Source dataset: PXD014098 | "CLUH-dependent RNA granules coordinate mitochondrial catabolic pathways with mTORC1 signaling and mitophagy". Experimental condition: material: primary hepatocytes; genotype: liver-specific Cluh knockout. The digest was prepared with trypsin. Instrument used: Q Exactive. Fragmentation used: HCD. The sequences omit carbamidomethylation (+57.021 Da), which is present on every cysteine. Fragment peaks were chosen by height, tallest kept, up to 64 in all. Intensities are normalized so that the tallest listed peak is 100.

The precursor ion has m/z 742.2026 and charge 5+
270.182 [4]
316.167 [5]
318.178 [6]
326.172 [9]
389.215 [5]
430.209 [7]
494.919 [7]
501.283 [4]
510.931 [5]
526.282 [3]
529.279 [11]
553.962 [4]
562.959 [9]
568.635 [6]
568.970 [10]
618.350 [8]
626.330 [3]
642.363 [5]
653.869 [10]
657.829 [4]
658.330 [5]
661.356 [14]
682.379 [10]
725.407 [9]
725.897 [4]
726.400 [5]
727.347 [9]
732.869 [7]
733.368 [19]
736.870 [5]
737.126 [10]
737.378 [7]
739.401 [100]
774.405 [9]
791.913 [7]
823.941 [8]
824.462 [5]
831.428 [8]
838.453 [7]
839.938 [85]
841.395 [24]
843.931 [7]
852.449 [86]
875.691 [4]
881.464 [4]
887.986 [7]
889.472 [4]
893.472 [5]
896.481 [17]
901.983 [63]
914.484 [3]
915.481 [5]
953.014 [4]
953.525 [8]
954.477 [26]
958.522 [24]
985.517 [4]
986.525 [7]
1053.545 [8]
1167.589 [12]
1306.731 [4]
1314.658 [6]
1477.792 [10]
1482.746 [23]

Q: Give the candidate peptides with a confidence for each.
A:
  GVPLYRHIADLAGNPEVILPVPAFNVINGGSHAGNK | secure

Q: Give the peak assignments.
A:
318.178	y3
389.215	y4
727.347	y8
841.395	y9
954.477	y10
1053.545	y11
1167.589	y12
1314.658	y13
657.829	y13++
1482.746	y15
494.919	y15+++
839.938	y17++
896.481	y18++
953.014	y19++
618.350	b11++
1306.731	b12
653.869	b12++
682.379	b13++
1477.792	b14
739.401	b14++
852.449	b16++
568.635	b16+++
901.983	b17++
958.522	b18++
732.869	y15-H2O++
733.368	y15-NH3++
831.428	y17-NH3++
843.931	b16-NH3++
893.472	b17-NH3++
316.167	internal-PAF
326.172	internal-PEV
430.209	internal-PAFN
529.279	internal-PAFNV
626.330	internal-PVPAFN
642.363	internal-PAFNVI
568.970	b16+++ isotope
658.330	y13++ isotope

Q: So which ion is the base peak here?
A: For m/z 739.401, the assignment is b14++: the first 14 residues (GVPLYRHIADLAGN), charge 2+.

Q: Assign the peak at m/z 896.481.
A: That's y18++ at m/z 896.481, in other words the last 18 residues (LPVPAFNVINGGSHAGNK), charge 2+.

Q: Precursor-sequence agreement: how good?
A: The calculated m/z equals 742.2021; accordingly, the error equals +0.6 ppm.

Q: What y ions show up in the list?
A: y3, y4, y8, y9, y10, y11, y12, y13, y15, y17, y18 and y19.